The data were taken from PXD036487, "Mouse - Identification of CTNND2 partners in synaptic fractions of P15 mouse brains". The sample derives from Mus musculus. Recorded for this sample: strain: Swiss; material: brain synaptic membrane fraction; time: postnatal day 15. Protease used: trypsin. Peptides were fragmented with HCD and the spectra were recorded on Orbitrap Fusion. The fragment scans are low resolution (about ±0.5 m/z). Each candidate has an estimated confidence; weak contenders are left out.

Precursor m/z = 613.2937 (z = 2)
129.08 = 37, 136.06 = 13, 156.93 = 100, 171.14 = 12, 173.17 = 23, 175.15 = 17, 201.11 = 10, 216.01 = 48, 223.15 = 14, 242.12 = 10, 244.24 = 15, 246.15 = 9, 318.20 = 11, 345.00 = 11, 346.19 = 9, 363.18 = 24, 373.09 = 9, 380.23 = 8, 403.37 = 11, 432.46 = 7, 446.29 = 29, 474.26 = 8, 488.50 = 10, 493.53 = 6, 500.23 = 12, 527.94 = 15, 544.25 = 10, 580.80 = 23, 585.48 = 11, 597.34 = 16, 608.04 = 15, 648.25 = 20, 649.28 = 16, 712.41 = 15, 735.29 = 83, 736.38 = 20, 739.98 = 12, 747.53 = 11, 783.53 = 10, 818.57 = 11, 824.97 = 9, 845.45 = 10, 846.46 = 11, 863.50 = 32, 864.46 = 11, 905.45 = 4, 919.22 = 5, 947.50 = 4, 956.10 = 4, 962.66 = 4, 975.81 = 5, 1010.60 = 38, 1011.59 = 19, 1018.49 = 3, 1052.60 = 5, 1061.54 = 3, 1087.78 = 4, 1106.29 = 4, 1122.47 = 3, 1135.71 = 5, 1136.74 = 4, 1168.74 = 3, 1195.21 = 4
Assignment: TNFQSSDSLAR (prob. 99%)
Calculated monoisotopic mass: 1224.5735 Da
Error: -0.5 ppm
Matched intensity: 54%
From protein: PDZ domain-containing protein 2 (Pdzd2, E9Q1M1)
Protein positions: 316-326
Species: Mus musculus
Order not fixed by the main ion series: T1-N2, S5-D7, S8-L9
Labelled peaks: y1-18 = 156.93, y1 = 175.15, b2 = 216.01, y2 = 246.15, b3-18 = 345.00, b3 = 363.18, y8^2 = 432.46, y4 = 446.29, b4-17 = 474.26, y5-17 = 544.25, y6 or b6-17 = 648.25, y7 = 735.29, y7 M+1 = 736.38, y8-18 = 845.45, y8-17 = 846.46, y8 = 863.50, y8 M+1 = 864.46, y9 = 1010.60, y9 M+1 = 1011.59